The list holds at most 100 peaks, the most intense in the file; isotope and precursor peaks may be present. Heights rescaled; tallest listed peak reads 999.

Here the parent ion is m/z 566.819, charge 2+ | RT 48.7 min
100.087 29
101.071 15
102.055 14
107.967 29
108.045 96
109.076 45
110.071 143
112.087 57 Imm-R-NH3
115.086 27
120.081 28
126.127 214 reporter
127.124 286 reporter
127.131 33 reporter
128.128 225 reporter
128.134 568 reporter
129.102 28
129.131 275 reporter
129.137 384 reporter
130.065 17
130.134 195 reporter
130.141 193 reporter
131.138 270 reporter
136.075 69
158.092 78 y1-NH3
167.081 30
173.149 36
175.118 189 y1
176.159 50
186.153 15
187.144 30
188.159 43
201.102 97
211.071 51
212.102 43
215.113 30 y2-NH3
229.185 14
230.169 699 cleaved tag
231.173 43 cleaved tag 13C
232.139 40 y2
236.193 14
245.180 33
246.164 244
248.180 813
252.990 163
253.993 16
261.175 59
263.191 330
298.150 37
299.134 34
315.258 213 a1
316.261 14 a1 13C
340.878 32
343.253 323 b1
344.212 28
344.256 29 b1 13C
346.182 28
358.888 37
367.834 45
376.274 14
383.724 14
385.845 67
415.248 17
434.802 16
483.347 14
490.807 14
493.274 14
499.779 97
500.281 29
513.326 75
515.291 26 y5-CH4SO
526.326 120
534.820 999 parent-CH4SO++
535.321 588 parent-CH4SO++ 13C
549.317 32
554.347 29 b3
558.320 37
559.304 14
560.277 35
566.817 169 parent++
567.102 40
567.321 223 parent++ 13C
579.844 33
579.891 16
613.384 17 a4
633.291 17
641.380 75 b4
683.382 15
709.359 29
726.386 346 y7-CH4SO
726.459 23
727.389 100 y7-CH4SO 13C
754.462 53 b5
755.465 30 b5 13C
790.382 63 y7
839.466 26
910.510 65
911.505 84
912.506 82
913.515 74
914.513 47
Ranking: {"[TMT6plex]-LPNSLM[Oxidation]GR": "99%"}
Molecular formula: C45[13C]4H86N13[15N]O14S
Intensity explained: 64%
Bond coverage: 6 of 7
Species: Mus musculus
Neutral mass: 1131.623 Da

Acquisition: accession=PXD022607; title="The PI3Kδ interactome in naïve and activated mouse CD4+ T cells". In terms of species, the sample is from Mus musculus. The digest was prepared with trypsin. Run on Q Exactive Plus, fragmented with HCD.